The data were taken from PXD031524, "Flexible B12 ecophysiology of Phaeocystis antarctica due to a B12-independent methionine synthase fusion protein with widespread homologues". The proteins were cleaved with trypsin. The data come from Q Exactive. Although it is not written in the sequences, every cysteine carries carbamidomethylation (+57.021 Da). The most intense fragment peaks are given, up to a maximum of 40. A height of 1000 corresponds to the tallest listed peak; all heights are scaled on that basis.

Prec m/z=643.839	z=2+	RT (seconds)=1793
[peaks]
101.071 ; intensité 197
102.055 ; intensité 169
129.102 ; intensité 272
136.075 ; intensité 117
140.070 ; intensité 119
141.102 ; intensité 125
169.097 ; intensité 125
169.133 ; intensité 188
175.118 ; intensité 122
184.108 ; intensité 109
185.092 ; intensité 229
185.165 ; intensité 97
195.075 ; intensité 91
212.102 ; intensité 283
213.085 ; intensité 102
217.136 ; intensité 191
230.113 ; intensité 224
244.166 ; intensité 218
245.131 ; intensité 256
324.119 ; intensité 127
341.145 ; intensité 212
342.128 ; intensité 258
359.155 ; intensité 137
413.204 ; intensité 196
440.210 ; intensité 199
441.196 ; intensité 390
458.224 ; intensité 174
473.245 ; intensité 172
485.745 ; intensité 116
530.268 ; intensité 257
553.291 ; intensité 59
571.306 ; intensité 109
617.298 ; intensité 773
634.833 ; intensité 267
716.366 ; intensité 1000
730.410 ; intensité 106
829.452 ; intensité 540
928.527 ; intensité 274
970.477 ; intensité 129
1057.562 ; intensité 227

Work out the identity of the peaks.
m/z 716.37: y8
m/z 617.30: y7
m/z 829.45: y9
m/z 441.20: b4-NH3
m/z 212.10: b2-H2O
m/z 928.53: y10
m/z 634.83: precursor-H2O^2+
m/z 342.13: b3-NH3
m/z 530.27: y6
m/z 1057.56: y11
m/z 230.11: b2
m/z 341.15: b3-H2O
m/z 440.21: b4-H2O
m/z 101.07: a1
m/z 458.22: b4
m/z 473.25: y5
m/z 102.06: imm. E
m/z 359.16: b3
m/z 175.12: y1
m/z 571.31: b5
m/z 213.09: b2-NH3
m/z 553.29: b5-H2O

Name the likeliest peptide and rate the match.
QTEVIVSGPGSGR [99%]